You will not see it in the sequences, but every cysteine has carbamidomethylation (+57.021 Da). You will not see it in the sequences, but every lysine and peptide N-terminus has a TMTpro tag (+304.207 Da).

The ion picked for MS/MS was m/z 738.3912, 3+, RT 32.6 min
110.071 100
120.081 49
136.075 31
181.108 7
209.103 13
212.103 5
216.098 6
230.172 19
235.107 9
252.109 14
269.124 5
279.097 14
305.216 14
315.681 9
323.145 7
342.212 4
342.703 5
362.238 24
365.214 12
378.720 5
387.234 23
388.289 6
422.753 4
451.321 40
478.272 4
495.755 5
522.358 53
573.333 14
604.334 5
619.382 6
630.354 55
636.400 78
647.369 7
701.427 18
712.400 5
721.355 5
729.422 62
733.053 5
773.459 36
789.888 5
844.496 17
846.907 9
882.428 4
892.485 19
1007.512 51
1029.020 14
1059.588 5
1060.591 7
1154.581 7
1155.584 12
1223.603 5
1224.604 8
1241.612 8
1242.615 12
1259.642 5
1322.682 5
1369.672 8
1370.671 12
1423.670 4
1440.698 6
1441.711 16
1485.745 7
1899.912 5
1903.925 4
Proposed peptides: {"GPNGVYDFSQAHNAK": "99%"}
Modifications: only the fixed ones
Precursor error: -0.2 ppm
Share of listed intensity explained: 81%
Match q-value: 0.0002
From protein: Melanoma-associated antigen D1 (MAGED1, Q9Y5V3)
Order taken from the database: P2-N3
Assigned peaks:
110.071 100 imm H
120.081 49 imm F
136.075 31 imm Y
181.108 7 int(AH-CO)
209.103 13 int(AH)
212.103 5 int(PN)
216.098 6 int(SQ)
230.172 19 none
235.107 9 int(FS)
252.109 14 int(HN)
269.124 5 int(PNG)
279.097 14 int(YD)
305.216 14 whole tag
315.681 9 none
323.145 7 int(AHN)
342.212 4 none
342.703 5 none
362.238 24 b1
365.214 12 none
378.720 5 y4-NH3++
387.234 23 y4++
388.289 6 none
422.753 4 y5++
451.321 40 y1
478.272 4 y6-NH3++
495.755 5 none
522.358 53 y2
573.333 14 b3
604.334 5 none
619.382 6 none
630.354 55 b4
636.400 78 y3
647.369 7 none
701.427 18 a5
712.400 5 b5-NH3
721.355 5 none
729.422 62 b5
733.053 5 none
773.459 36 y4
789.888 5 none
844.496 17 y5
846.907 9 none
882.428 4 none
892.485 19 b6
1007.512 51 b7
1029.020 14 none
1059.588 5 y7
1060.591 7 none
1154.581 7 b8
1155.584 12 none
1223.603 5 b9-H2O
1224.604 8 none
1241.612 8 b9
1242.615 12 b9 M+1
1259.642 5 none
1322.682 5 none
1369.672 8 b10
1370.671 12 b10 M+1
1423.670 4 none
1440.698 6 b11
1441.711 16 none
1485.745 7 none
1899.912 5 none
1903.925 4 none

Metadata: The sample was obtained from Homo sapiens. Experimental condition: material: cells. Proteins were cut into peptides with trypsin. For these spectra the fragmentation method was HCD.